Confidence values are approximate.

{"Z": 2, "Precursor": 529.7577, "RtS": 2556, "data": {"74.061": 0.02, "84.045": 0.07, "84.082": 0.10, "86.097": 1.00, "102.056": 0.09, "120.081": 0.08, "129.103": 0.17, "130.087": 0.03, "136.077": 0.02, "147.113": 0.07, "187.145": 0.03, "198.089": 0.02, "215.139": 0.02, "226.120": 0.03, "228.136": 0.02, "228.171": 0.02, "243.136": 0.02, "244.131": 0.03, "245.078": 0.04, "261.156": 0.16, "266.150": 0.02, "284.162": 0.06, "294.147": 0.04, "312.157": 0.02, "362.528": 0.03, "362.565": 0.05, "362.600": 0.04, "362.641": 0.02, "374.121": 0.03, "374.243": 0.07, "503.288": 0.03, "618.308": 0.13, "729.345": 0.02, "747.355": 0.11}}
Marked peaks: 84.045 = a1, 84.082 = imm K-NH3, 86.097 = imm L/I, 102.056 = imm E, 129.103 = y1-H2O, 130.087 = y1-NH3, 147.113 = y1, 228.136 = int LN, 243.136 = y4-H2O^2, 244.131 = y2-NH3, 245.078 = int ED, 261.156 = y2, 284.162 = a3, 294.147 = b3-H2O, 312.157 = b3, 374.121 = int EDE, 374.243 = y3, 503.288 = y4, 618.308 = y5, 729.345 = y6-H2O, 747.355 = y6
Suggested sequence: (-17.03)-QSIEDELNK (secure)
Molecular formula: C44H71N11O19 | Mass error: +7.6 ppm | Taxon: Dictyostelium discoideum | Neutral mass: 1057.501 Da | Stretches of unproven order: Q1-I3

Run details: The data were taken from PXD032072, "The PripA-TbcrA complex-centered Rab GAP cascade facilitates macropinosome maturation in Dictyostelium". The specimen is from Dictyostelium discoideum. Anti-GFP immunoprecipitation from cell lysates, SDS-PAGE, lane cut into three slices, in-gel trypsin digestion; Easy-nLC1000 C18 120 min gradient, Q Exactive top-15 DDA HCD. Protease used: trypsin. Peptides were fragmented with HCD and the spectra were recorded on Q Exactive.